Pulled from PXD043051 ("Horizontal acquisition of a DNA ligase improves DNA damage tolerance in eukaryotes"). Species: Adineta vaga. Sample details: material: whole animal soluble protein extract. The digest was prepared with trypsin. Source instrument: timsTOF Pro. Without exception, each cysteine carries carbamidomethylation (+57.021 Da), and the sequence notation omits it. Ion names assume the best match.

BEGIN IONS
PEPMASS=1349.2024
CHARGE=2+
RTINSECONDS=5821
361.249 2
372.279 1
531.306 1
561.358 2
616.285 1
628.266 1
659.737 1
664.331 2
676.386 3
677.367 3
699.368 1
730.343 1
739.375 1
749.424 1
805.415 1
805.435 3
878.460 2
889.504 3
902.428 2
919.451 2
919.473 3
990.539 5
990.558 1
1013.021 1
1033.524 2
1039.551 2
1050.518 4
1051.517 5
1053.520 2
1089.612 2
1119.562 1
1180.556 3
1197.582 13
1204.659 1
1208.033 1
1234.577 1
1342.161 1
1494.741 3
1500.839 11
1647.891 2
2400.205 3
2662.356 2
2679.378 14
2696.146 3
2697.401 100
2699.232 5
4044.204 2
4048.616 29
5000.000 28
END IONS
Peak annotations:
* 361.249 = y3 +TIK
* 561.358 = y5 +LS
* 676.386 = y6 +D
* 889.504 = y8 +NV
* 990.539 = y9 +T
* 1089.612 = y10 +V
* 1500.839 = y14
* 1647.891 = y15 +F
* 2400.205 = y21
* 677.367 = b6
* 805.435 = b7 +Q
* 919.473 = b8 +N
* 1050.518 = b9 +M
* 1197.582 = b10 +F
* 1494.741 = b13 +PSI
* 902.428 = b8-NH3
* 1180.556 = b10-NH3
* 2697.401 = p
Top candidate: LIATMFQNMFPSINVTNVDLSTIK
P(correct): 99%
Molecular formula: C121H197N29O36S2 | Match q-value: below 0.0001 | Neutral mass: 2696.390 Da